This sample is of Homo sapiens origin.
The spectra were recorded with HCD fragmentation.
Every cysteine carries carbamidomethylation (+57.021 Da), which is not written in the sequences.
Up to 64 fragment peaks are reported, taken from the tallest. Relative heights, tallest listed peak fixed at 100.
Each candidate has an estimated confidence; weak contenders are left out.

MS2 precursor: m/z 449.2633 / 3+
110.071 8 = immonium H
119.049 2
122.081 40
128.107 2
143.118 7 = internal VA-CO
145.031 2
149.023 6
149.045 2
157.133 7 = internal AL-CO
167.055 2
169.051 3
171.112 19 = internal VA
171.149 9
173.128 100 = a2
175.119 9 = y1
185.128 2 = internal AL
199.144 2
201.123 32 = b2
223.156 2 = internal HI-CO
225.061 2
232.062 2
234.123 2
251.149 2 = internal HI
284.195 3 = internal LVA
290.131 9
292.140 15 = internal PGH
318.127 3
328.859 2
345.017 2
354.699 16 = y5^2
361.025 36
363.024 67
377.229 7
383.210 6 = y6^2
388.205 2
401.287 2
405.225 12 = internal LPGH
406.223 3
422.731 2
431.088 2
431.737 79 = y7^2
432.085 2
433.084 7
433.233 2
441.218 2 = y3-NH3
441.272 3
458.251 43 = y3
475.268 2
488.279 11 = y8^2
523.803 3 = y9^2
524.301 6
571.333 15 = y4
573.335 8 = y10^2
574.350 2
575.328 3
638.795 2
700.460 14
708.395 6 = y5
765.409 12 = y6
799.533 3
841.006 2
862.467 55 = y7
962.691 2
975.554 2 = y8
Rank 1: SLVALPGHIPWR
Reliability: near certain
PTMs: none
Formula: C64H100N18O14
Calculated mass: 1344.7666 Da
Precursor mass error: +1.1 ppm
Intensity explained: 64%
Protein: Zinc finger protein 212 (ZNF212, Q9UDV6)
Location: 410-421
Taxon: Homo sapiens